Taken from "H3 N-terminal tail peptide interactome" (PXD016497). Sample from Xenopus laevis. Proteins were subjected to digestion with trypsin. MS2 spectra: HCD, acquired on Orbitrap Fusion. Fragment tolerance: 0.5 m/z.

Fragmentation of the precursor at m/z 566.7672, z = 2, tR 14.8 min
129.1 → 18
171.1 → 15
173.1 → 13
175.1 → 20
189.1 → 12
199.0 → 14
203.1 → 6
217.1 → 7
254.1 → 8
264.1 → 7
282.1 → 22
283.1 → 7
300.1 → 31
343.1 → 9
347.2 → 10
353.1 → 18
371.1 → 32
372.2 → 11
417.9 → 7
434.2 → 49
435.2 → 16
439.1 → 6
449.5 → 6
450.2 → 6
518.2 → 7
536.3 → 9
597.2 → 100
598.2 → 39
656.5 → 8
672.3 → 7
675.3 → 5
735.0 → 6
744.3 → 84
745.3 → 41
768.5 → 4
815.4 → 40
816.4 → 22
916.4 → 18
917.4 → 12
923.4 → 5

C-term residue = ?
Arginine, written R.

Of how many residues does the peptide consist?
Residues: 10.

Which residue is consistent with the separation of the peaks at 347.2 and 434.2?
Observed difference: 87.0. Matching residue: serine (S). Residue mass: 87.0.

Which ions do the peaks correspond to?
y1+ = 175.1; a2+ = 189.1; b2-H2O+ = 199.0; b2+ = 217.1; b3-H2O+ = 300.1; y3+ = 347.2; b4-H2O+ = 371.1; b4-H2O+ isotope = 372.2; y4+ = 434.2; y4+ isotope = 435.2; b5-H2O+ = 518.2; b5+ = 536.3; y5+ = 597.2; y5+ isotope = 598.2; y6+ = 744.3; y6+ isotope = 745.3; y7+ = 815.4; y7+ isotope = 816.4; y8+ = 916.4; y8+ isotope = 917.4

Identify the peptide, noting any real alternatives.
  ESTAFYSTAR	0.99

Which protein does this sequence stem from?
methylcrotonoyl-CoA carboxylase (LOC108714206, A0A8J1MYD4), residues 522 to 531 (not unique: other genes encoding it, 1).

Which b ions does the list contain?
b2 and b5.

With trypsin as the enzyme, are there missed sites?
No.